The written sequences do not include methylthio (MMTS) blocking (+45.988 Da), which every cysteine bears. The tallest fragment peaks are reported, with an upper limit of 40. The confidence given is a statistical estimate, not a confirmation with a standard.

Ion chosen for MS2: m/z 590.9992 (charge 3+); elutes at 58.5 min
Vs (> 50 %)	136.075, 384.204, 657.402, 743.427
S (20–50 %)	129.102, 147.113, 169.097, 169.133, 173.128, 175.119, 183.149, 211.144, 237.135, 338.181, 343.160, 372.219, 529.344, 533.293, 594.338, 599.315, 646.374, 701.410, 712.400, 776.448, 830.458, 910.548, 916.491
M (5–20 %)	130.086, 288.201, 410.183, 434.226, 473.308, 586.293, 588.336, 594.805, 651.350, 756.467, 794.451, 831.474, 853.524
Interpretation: VHFPLVTYAPIVSAEK (near certain, 99%)
Mods: none
Formula: C85H131N19O22
Mass error: +2.3 ppm
Share of listed intensity explained: 51%
Bonds covered: 9 of 15
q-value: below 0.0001
Observed mass: 1769.976 Da
Order not shown by the fragments: V1-H2, P4-L5, V6-T7, Y8-A9, S13-E15
Peak labels: y1-H2O at 129.10, y1-NH3 at 130.09, Y immonium at 136.08, y1 at 147.11, int AP at 169.10, int PL-CO at 183.15, int PL at 211.14, b2 at 237.14, y7 2+ at 372.22, b3 at 384.20, y4 at 434.23, y5 at 533.29, b5 at 594.34, y6 at 646.37, y7 at 743.43, b7-H2O at 776.45, b7 at 794.45

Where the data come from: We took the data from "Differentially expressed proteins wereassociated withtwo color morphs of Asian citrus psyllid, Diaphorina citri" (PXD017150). The sample was taken from Diaphorina citri. Proteins were proteolysed with trypsin. Mass spectrometer used: Q Exactive.